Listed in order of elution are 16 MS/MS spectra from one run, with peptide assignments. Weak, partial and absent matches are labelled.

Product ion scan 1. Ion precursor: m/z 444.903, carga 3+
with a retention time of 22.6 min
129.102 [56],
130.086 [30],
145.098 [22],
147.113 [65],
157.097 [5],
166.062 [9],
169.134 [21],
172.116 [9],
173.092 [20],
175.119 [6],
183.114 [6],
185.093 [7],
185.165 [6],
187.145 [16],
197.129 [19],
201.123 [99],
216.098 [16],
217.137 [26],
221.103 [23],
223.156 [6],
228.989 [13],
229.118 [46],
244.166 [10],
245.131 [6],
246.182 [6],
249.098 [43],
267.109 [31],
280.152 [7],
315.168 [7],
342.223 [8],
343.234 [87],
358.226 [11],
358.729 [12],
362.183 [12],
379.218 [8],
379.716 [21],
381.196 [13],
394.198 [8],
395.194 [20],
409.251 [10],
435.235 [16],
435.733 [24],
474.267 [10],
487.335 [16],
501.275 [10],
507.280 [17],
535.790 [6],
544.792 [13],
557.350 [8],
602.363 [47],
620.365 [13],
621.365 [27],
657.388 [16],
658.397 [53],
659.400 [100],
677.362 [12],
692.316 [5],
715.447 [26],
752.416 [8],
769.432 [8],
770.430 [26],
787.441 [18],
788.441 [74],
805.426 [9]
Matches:
- MISPVTKYEHK: fairly confident
Modifications: none; Theoretical neutral mass: 1331.6908 Da; Residues the ladder does not order: M1-I2, P4-V5, T6-K7, Y8-H10
Marked peaks:
129.102 y1-H2O
130.086 y1-NH3
147.113 y1
217.137 a2
245.131 b2
379.218 b7^2
501.275 y8^2
535.790 y9-H2O^2
544.792 y9^2
805.426 y6

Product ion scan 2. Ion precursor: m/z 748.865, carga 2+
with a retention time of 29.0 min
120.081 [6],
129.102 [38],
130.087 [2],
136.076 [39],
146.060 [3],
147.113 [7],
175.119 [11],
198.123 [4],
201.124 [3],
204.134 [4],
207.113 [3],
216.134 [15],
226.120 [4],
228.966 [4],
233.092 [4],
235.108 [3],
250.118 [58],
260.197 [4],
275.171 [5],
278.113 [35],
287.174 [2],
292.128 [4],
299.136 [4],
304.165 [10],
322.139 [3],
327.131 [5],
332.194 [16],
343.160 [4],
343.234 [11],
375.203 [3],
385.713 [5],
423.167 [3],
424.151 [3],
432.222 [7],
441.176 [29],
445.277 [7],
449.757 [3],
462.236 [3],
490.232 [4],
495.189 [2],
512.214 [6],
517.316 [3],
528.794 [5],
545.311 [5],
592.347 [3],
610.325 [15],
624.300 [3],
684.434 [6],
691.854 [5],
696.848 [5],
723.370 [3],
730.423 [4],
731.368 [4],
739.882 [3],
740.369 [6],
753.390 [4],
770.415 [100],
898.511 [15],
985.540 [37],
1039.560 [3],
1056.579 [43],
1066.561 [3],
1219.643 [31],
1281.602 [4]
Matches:
- SKDSQDIVNFSEK: fairly confident
Modifications: none; Theoretical neutral mass: 1495.7155 Da; Residues the ladder does not order: S1-K2, D3-I7, N9-E12
Marked peaks:
120.081 F immonium
129.102 y1-H2O
130.087 y1-NH3
147.113 y1
198.123 b2-H2O
216.134 b2
322.139 b6-H2O^2
624.300 y5
723.370 y6
1281.602 y11

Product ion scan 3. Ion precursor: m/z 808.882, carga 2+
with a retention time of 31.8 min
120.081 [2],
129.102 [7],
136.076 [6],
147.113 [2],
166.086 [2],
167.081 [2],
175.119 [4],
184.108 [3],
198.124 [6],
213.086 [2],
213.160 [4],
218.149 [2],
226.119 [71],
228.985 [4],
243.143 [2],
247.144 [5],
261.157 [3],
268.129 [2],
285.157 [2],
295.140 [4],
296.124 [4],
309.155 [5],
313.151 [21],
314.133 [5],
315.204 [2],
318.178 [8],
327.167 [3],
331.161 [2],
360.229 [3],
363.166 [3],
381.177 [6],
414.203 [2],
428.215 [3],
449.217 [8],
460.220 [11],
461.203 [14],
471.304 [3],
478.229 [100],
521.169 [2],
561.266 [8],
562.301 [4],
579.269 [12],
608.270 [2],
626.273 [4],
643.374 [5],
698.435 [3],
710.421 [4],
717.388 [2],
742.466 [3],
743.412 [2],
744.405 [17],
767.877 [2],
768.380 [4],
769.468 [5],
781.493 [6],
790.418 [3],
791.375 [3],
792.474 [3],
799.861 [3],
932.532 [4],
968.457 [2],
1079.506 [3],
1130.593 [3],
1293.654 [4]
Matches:
- QMYDM(+15.99)YANLRPAK: leaning
- QMYDM(+15.99)YANIRPAK: doubtful
These differ only by I and L, which have the same mass.
Marked peaks (top candidate):
129.102 y1-H2O
136.076 Y immonium
147.113 y1
218.149 y2
315.204 y3
471.304 y4
521.169 b4-NH3
698.435 y6
769.468 y7
932.532 y8
1130.593 y10-CH4SO
1293.654 y11-CH4SO

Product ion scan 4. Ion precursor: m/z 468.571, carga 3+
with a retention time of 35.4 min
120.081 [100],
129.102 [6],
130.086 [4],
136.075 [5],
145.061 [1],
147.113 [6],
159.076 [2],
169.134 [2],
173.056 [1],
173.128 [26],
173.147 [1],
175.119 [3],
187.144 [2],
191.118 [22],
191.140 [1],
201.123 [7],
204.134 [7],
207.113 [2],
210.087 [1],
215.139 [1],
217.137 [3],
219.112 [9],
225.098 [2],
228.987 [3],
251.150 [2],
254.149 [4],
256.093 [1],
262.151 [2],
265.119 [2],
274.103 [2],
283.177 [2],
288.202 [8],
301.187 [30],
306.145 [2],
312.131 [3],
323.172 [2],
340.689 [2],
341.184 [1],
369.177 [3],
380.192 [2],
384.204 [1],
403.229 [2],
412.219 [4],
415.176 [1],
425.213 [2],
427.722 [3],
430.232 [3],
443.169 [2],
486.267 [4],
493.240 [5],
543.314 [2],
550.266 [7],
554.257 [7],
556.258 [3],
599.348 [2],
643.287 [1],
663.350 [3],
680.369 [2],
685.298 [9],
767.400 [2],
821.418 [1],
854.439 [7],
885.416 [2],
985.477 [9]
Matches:
- FASIMTSHLDPGK: confident
Modifications: none; Theoretical neutral mass: 1402.6915 Da; Residues the ladder does not order: F1-A2, T6-D10
Marked peaks:
120.081 F immonium
129.102 y1-H2O
130.086 y1-NH3
147.113 y1
159.076 int(AS)
173.128 int(SI-CO)
191.118 a2
201.123 int(SI)
204.134 y2
219.112 b2
225.098 int(SH)
251.150 int(HL)
283.177 y3-H2O
301.187 y3
306.145 b3
427.722 y8^2
493.240 y9^2
550.266 b5
854.439 y8
985.477 y9

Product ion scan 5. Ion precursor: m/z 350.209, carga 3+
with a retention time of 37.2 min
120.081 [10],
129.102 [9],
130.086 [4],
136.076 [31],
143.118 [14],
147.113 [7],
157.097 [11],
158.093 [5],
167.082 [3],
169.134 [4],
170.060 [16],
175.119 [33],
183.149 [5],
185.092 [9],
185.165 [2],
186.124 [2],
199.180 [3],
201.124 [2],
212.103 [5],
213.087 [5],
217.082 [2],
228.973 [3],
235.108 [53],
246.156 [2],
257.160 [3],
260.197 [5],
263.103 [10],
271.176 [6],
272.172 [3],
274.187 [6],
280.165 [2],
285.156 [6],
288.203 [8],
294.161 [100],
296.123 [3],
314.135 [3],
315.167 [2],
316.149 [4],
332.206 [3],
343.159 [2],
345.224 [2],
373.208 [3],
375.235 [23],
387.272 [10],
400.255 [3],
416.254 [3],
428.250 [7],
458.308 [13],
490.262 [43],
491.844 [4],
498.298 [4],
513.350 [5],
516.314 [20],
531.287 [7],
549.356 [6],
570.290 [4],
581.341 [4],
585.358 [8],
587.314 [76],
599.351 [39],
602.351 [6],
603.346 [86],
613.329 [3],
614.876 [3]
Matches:
- KGELYGLLR: fairly confident
Modifications: none; Theoretical neutral mass: 1047.6077 Da; Residues the ladder does not order: K1-G2, G6-L7
Marked peaks:
136.076 Y immonium
158.093 y1-NH3
175.119 y1
186.124 b2
271.176 y2-NH3
288.203 y2
315.167 b3
400.255 a4
428.250 b4
458.308 y4

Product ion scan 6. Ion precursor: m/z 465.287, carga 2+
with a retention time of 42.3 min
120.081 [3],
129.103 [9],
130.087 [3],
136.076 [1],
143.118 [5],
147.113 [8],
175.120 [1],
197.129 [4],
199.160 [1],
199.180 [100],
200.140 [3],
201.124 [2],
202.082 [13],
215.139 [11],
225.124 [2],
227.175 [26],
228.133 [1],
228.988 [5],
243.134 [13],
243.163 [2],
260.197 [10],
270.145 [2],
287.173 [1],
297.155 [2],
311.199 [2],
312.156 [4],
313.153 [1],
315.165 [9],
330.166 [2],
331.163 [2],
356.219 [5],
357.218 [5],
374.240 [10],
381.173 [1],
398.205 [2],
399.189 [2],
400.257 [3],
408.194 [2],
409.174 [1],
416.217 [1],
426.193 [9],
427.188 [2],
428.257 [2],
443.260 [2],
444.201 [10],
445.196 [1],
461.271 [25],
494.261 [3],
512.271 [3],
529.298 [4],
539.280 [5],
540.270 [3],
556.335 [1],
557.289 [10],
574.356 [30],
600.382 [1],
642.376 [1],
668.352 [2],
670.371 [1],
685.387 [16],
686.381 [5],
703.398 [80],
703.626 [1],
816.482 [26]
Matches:
- LLELSNIK: confident
Modifications: none; Theoretical neutral mass: 928.5593 Da; Residues the ladder does not order: none
Marked peaks:
129.103 y1-H2O
130.087 y1-NH3
147.113 y1
199.180 a2
200.140 int(NI-CO)
201.124 int(LS)
202.082 int(SN)
215.139 int(LE-CO)
225.124 int(LE-H2O)
227.175 b2
228.133 int(NI)
243.134 int(LE)
260.197 y2
297.155 int(LSN-H2O)
312.156 int(ELS-H2O)
315.165 int(LSN)
330.166 int(ELS)
356.219 b3
374.240 y3
443.260 y4-H2O
461.271 y4
556.335 b5
574.356 y5
670.371 b6
685.387 y6-H2O
703.398 y6
816.482 y7

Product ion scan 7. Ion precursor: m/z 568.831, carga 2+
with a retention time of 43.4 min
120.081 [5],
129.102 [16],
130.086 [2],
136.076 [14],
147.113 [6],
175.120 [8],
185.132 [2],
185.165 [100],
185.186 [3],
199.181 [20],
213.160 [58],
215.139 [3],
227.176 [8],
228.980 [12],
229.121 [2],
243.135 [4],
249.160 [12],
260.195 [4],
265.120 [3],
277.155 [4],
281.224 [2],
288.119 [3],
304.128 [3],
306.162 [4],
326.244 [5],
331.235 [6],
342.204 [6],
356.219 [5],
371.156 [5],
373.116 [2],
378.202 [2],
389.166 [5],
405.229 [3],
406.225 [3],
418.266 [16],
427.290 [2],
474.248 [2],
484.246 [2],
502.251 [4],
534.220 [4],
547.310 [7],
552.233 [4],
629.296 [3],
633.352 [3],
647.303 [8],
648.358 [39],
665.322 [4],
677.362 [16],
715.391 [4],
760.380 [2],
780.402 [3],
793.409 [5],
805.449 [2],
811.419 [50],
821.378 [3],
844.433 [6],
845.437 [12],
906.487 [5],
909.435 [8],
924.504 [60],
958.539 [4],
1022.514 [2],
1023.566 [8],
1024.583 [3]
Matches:
- LVIYTESALK: confident
Modifications: none; Theoretical neutral mass: 1135.6489 Da; Residues the ladder does not order: none
Marked peaks:
129.102 y1-H2O
130.086 y1-NH3
136.076 Y immonium
147.113 y1
185.165 a2
213.160 b2
249.160 int(IY-CO)
260.195 y2
265.120 int(YT)
277.155 int(IY)
288.119 int(ESA)
326.244 b3
331.235 y3
378.202 int(IYT)
389.166 int(TESA)
418.266 y4
547.310 y5
648.358 y6
793.409 y7-H2O
811.419 y7
906.487 y8-H2O
924.504 y8
1023.566 y9

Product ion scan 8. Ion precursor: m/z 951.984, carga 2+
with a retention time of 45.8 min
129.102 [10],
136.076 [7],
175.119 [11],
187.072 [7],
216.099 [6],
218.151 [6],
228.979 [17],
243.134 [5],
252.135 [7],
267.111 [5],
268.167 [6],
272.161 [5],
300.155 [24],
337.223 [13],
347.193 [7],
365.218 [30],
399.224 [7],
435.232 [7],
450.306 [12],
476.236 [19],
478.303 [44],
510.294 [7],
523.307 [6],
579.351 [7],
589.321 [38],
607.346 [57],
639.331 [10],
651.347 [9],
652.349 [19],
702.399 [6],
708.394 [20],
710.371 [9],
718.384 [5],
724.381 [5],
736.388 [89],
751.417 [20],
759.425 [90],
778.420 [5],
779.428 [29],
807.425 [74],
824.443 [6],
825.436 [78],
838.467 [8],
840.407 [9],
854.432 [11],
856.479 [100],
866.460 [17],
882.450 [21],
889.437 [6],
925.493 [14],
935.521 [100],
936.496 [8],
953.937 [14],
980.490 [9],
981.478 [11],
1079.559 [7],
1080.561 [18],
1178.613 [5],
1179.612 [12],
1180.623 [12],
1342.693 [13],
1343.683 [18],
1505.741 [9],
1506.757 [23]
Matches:
- GELVYYVVSDGSAKPYR: fairly confident
Modifications: none; Theoretical neutral mass: 1901.9523 Da; Residues the ladder does not order: G1-E2, S9-D10, G11-K14, P15-Y16
Marked peaks:
136.076 Y immonium
175.119 y1
187.072 b2
272.161 a3
300.155 b3
399.224 b4
435.232 y3
778.420 y7
980.490 y9
1079.559 y10
1178.613 y11

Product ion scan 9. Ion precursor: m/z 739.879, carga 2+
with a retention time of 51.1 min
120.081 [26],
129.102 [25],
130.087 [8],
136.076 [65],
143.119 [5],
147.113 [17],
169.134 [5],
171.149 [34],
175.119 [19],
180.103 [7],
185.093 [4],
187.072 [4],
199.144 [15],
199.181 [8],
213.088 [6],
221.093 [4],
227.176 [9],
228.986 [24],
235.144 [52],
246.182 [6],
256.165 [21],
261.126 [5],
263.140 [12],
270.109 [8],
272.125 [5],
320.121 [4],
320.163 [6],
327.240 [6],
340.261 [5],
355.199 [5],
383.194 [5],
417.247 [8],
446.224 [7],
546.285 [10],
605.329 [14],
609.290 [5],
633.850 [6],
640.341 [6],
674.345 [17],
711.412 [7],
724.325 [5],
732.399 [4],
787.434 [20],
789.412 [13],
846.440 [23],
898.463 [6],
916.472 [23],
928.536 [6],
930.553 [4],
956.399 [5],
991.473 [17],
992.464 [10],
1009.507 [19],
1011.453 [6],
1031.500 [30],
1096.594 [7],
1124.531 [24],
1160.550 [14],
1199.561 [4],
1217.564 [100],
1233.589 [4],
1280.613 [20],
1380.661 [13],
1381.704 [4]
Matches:
- VVGVDYGPSPDFVK: confident
Modifications: none; Theoretical neutral mass: 1477.7453 Da; Residues the ladder does not order: P8-S9, P10-F12
Marked peaks:
120.081 F immonium
129.102 y1-H2O
130.087 y1-NH3
136.076 Y immonium
147.113 y1
171.149 a2
199.144 b2
246.182 y2
256.165 b3
272.125 int(GVD)
605.329 y5
674.345 y6-H2O
789.412 y7
846.440 y8
991.473 y9-H2O
992.464 y9-NH3
1009.507 y9
1124.531 y10
1233.589 b12
1280.613 y12

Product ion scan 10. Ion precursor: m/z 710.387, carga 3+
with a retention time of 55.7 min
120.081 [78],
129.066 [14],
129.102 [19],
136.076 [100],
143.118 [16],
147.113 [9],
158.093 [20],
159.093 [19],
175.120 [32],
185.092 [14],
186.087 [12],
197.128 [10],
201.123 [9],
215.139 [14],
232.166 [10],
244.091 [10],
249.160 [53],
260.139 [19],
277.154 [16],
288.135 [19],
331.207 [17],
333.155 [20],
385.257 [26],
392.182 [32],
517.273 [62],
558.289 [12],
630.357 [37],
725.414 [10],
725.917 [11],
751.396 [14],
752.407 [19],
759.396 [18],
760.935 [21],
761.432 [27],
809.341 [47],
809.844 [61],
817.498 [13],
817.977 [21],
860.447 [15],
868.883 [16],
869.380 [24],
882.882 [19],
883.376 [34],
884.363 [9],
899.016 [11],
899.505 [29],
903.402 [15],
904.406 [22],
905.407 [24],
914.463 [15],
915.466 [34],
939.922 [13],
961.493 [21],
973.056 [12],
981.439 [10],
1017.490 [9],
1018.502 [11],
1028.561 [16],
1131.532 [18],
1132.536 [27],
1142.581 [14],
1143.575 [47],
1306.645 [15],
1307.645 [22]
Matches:
- NAFYIASTGRPGPVVVDIPR: fairly confident
Modifications: none; Theoretical neutral mass: 2128.1429 Da; Residues the ladder does not order: N1-A2, Y4-I5, S7-D17, I18-P19
Marked peaks:
120.081 F immonium
136.076 Y immonium
158.093 a2
175.120 y1
186.087 b2
333.155 b3
385.257 y3
725.414 y14^2
725.917 y14^2+i
752.407 y15-NH3^2
760.935 y15^2
761.432 y15^2+i
899.016 y17^2

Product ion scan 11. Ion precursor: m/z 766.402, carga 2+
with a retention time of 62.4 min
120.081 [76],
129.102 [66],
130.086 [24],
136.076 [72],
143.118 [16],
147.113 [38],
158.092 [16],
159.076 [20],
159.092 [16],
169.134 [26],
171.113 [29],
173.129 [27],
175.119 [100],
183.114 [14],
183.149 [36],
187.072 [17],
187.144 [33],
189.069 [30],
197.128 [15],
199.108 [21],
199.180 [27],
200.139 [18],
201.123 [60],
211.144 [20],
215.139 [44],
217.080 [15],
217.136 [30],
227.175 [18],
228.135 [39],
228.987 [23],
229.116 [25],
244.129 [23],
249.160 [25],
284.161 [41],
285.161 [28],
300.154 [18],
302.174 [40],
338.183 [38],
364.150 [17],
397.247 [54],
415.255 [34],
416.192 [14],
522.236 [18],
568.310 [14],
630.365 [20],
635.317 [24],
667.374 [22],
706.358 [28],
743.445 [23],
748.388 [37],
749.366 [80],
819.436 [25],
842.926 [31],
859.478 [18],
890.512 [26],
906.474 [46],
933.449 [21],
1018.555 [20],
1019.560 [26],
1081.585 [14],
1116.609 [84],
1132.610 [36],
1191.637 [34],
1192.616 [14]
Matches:
- MGLNPLSLATGC(+57.02)AVK: confident
Modifications: carbamidomethylation on C12; Theoretical neutral mass: 1530.7898 Da; Residues the ladder does not order: M1-G2, L3-N4, T10-V14
Marked peaks:
129.102 y1-H2O
130.086 y1-NH3
147.113 y1
189.069 b2
416.192 b4
635.317 y6
706.358 y7
819.436 y8
906.474 y9
1019.560 y10
1116.609 y11

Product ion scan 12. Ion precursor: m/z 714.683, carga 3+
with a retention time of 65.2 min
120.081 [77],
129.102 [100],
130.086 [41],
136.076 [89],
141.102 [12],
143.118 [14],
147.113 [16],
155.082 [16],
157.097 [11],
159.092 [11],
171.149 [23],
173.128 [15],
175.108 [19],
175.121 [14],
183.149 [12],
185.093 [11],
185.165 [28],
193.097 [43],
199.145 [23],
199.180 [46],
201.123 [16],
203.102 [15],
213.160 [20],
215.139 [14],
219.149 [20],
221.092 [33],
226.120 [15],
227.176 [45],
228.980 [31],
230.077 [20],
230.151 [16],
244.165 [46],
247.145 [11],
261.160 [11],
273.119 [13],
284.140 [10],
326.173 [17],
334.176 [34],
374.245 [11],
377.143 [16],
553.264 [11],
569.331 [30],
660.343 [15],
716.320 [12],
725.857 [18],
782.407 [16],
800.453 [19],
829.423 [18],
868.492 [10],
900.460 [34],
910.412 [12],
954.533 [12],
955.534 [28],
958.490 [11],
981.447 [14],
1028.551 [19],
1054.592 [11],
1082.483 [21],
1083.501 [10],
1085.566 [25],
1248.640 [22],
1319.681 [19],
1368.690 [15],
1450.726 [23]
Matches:
- TTDNFIMAGYRALYNTYK: fairly confident
Modifications: none; Theoretical neutral mass: 2141.0252 Da; Residues the ladder does not order: D3-F5, G9-Y10, R11-Y17
Marked peaks:
120.081 F immonium
129.102 y1-H2O
130.086 y1-NH3
136.076 Y immonium
147.113 y1
175.108 a2
185.093 b2-H2O
203.102 b2
377.143 int(DNF)
660.343 y11^2
725.857 y12^2
782.407 y13^2
1028.551 y8
1248.640 y10
1319.681 y11
1450.726 y12

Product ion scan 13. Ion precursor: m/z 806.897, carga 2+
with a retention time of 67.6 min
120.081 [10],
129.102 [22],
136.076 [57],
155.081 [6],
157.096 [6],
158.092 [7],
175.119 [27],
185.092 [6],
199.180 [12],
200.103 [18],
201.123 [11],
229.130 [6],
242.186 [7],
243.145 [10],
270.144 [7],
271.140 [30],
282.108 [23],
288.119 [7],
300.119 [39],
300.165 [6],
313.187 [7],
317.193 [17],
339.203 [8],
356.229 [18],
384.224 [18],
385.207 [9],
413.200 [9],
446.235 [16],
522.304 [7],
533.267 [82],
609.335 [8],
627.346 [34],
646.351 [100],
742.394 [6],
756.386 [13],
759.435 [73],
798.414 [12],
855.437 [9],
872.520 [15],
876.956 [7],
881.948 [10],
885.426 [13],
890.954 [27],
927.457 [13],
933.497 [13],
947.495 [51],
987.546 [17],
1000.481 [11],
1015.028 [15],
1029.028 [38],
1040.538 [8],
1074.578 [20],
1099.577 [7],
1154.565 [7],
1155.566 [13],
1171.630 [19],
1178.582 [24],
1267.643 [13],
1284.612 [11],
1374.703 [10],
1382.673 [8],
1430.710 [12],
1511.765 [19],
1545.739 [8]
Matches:
- LSQEDLEFELSFR: fairly confident
Modifications: none; Theoretical neutral mass: 1611.7781 Da; Residues the ladder does not order: L1-S2, F8-E9, L10-F12
Marked peaks:
120.081 F immonium
158.092 y1-NH3
175.119 y1
201.123 b2
522.304 y4
798.414 y6
927.457 y7
1040.538 y8
1155.566 y9
1284.612 y10
Probable co-eluting peptide: AGAALKDPEFVQFHPTALYPSDILISEAAR, charge 4, m/z 807.67; its peaks: b3 200.103, b4 271.140, y3 317.193, b5 384.224, y4 446.235, y5 533.267, b7 627.346, y6 646.351, y7 759.435, y8 872.520, y9 987.546, y10 1074.578, b11 1099.577, y11 1171.630, b13 1374.703, b14 1511.765

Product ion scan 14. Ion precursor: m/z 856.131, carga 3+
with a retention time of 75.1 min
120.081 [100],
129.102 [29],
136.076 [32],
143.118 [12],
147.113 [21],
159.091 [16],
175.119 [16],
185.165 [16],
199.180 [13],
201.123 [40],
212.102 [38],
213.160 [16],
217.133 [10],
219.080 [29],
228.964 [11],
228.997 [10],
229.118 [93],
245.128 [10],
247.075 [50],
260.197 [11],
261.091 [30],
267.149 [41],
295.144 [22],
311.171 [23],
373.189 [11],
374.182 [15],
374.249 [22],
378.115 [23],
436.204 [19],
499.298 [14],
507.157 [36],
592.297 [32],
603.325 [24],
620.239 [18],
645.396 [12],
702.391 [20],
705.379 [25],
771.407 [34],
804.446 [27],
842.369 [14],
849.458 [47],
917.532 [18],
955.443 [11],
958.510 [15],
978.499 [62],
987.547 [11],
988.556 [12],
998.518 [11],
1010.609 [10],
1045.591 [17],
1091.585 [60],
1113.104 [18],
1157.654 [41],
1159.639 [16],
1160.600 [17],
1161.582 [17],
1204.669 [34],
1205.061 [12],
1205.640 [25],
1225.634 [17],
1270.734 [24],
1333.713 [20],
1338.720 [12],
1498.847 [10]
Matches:
- VEIPNVTWEDIIGLDQVKQELK: fairly confident
Modifications: none; Theoretical neutral mass: 2565.3690 Da; Residues the ladder does not order: V1-E2, P4-E9, D10-I11, G13-L14, D15-V17, K18-E20
Marked peaks:
129.102 y1-H2O
147.113 y1
159.091 W immonium
201.123 a2
229.118 b2
260.197 y2
645.396 y5
987.547 y8
988.556 y8+i
1113.104 y19^2
1157.654 y10
1225.634 y21-NH3^2
1270.734 y11
1498.847 y13
Probable co-eluting peptide: FFEENGAIVIGVSDSK, charge 2, m/z 856.43; its peaks: b2 295.144, y4 436.204, y6 592.297, y7 705.379, y8 804.446, y9 917.532, y11 1045.591, y12 1159.639

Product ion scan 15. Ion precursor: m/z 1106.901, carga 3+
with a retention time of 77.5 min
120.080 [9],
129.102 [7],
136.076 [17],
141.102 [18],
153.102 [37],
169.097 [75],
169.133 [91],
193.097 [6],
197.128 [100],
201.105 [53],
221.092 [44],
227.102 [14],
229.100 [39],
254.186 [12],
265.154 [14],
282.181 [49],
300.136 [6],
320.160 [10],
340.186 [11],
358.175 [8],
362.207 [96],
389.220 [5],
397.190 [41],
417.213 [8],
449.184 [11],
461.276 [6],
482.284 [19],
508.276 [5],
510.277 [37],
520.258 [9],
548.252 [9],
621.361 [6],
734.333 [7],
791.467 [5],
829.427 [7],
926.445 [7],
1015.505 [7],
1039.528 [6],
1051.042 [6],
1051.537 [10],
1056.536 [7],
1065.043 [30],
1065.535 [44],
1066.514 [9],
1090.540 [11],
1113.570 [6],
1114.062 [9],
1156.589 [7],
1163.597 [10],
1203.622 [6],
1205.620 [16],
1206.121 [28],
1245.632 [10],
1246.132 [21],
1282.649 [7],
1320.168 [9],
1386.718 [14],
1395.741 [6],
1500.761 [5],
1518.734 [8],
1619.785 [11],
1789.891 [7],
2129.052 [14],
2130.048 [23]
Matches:
- YGVPMPAIPELGITGEEIKDLKEDDFVPVF: fairly confident
Modifications: none; Theoretical neutral mass: 3317.6781 Da; Residues the ladder does not order: Y1-G2, P6-I8, P9-F26, V29-F30
Marked peaks:
120.080 F immonium
136.076 Y immonium
193.097 a2
221.092 b2
265.154 y2
320.160 b3
362.207 y3
389.220 a4
417.213 b4
461.276 y4
520.258 a5
548.252 b5
829.427 b8
1245.632 y22^2
1246.132 y22^2+i

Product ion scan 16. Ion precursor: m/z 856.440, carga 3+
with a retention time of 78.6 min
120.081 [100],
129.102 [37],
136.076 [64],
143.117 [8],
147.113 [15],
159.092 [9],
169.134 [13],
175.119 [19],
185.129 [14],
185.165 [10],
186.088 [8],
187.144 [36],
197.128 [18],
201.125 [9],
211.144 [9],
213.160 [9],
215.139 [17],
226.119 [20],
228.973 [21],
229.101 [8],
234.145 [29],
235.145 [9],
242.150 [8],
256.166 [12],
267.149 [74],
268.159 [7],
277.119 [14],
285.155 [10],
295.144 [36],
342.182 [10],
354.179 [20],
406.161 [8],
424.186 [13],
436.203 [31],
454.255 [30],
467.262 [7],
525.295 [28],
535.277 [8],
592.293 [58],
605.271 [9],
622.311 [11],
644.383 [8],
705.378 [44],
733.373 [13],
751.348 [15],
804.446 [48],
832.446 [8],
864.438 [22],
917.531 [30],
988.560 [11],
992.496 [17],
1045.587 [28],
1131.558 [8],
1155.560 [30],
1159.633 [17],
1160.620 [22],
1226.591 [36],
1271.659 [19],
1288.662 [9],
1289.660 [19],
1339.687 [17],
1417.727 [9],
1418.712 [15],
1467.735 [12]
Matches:
- TIQGVYVNPQQIAYQLENWFR: confident
Modifications: none; Theoretical neutral mass: 2566.2969 Da; Residues the ladder does not order: T1-I2, Q3-Q10, N18-F20
Marked peaks:
120.081 F immonium
136.076 Y immonium
159.092 W immonium
175.119 y1
187.144 a2
197.128 b2-H2O
215.139 b2
285.155 int(QGV)
354.179 int(PQQ)
467.262 int(PQQI)
622.311 y4
751.348 y5
864.438 y6
992.496 y7
1155.560 y8
1226.591 y9
1339.687 y10
1467.735 y11
Probable co-eluting peptide: FFEENGAIVIGVSDSK, charge 2, m/z 856.43; its peaks: y1 147.113, y2 234.145, b2 295.144, b3 424.186, y4 436.203, y6 592.293, y7 705.378, y8 804.446, y9 917.531, y11 1045.587, y12 1159.633, y14 1417.727

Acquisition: The sample: organism: Metallosphaera javensis; material: whole cells; treatment: none (host monoculture). Proteins were digested with trypsin. Fragmentation was carried out by HCD, with Orbitrap Exploris 480 as the instrument.